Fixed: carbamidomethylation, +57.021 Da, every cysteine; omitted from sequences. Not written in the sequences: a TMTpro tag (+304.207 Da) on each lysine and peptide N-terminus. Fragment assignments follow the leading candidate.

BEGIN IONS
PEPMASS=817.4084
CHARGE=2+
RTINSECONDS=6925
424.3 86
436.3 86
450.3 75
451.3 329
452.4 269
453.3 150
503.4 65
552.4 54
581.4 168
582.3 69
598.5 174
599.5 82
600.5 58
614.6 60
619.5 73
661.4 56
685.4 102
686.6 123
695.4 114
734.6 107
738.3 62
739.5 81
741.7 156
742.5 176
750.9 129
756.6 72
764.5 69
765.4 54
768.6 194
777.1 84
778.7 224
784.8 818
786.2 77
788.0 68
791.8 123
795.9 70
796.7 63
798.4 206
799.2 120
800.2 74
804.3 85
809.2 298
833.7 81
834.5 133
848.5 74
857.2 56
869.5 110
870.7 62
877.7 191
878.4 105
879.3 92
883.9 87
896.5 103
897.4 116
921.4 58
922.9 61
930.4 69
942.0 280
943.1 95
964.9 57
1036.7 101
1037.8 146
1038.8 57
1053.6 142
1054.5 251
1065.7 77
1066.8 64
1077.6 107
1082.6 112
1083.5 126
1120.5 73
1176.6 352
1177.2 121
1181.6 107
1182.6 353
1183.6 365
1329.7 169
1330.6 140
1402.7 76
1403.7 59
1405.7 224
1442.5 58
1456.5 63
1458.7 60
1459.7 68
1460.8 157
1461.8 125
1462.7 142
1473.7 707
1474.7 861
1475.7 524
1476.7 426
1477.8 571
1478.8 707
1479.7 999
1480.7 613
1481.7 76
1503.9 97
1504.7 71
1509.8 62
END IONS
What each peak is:
424.3: a1
436.3: y3-17
552.4: y4
581.4: b2
582.3: b2 13C
695.4: b3
738.3: y5
878.4: b5-18
896.5: b5
921.4: y7-18
1053.6: y8
1065.7: b6-17
1066.8: b6-17 13C
1082.6: b6
1181.6: b7
1182.6: y9
1459.7: b9
Putative peptide: FENNSWVFMR (90%)
PTMs: only the fixed ones; Calculated mass: 1632.8043 Da; Mass error: -1.3 ppm; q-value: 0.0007; Observed mass: 1632.802 Da; Stretches of unproven order: N4-S5, F8-M9

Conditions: The sample was obtained from Homo sapiens. Sample conditions: strain: HEK293T; material: cell lysate, soluble fraction after heating; treatment: thermal gradient 42-62 °C (PISA); fraction: 2. Digestion enzyme: trypsin. For these measurements the instrument was Orbitrap Eclipse and fragmentation was done by CID. MS2 resolution: low (0.5 m/z tolerance).